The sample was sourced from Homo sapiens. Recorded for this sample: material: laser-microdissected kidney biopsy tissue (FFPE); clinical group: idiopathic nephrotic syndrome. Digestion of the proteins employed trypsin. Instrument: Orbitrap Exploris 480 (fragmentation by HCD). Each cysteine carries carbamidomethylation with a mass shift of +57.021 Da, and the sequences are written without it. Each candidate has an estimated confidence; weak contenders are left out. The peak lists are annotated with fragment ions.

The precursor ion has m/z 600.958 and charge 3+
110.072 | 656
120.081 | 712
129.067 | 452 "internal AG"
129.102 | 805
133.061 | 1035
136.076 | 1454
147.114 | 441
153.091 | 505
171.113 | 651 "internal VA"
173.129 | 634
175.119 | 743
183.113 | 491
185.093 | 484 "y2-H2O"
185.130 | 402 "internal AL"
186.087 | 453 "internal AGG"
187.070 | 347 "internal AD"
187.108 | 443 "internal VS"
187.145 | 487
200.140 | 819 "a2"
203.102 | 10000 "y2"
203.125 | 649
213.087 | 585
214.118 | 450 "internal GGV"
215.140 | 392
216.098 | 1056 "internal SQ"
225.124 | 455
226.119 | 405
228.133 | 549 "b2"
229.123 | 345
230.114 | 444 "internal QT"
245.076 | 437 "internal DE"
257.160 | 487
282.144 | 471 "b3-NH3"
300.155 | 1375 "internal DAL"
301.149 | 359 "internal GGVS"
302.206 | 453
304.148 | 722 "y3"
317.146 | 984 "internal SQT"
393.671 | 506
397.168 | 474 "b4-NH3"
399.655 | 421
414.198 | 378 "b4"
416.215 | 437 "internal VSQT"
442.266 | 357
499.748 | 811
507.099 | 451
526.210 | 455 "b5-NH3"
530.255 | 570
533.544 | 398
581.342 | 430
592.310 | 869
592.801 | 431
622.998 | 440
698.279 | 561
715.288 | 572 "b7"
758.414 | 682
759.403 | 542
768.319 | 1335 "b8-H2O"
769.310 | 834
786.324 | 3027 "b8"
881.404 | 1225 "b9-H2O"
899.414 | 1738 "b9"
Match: QVADEGDALVAGGVSQTPS
Conf.: 90%
Calculated mass: 1799.8537 Da | Matched intensity: 60% | Cleavages seen: 7 of 18 | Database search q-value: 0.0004 | Protein match: Betaine--homocysteine S-methyltransferase 1 (BHMT, Q93088) | Location: 109-127 | Observed mass: 1799.852 Da | Specificity: one end was not made by the enzyme | Order taken from the database: Q1-V2, A3-D4, E5-D7, V10-Q16, P18-S19